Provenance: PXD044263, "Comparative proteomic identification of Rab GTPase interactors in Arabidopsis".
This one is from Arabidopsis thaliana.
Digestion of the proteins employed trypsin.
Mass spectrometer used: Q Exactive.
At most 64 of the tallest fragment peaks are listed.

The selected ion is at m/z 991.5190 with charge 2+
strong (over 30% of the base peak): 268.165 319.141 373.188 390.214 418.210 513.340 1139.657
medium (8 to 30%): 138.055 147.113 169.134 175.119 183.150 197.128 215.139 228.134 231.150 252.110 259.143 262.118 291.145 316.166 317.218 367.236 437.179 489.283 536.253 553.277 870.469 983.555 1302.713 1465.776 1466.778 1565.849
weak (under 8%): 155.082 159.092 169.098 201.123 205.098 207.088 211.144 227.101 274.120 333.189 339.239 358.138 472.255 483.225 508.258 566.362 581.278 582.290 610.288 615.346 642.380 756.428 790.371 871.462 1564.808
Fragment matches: 147.113 y1; 317.218 y3; 513.340 y5; 642.380 y6; 756.428 y7; 870.469 y8; 983.555 y9; 1139.657 y11; 1302.713 y12; 1465.776 y13; 262.118 b3; 319.141 b4; 418.210 b5; 291.145 a4; 390.214 a5; 169.134 int PV-CO; 197.128 int PV; 205.098 int GF; 227.101 int EP; 228.134 int LN; 268.165 int PVA; 358.138 int NNE; 367.236 int PVAV; 483.225 int VYYG; 1466.778 y13 iso1
Likeliest peptide: GGFGVVYYGVLNNEPVAVK
ID confidence: confident, 99%
Other possibilities: nothing close
Formula: C93H140N22O26 | Calculated monoisotopic mass: 1981.0309 Da | Precursor error: -3.8 ppm | Explained intensity: 65% | Measured neutral mass: 1981.023 Da | Order not shown by the fragments: G1-F3, G9-V10, P15-V16, A17-V18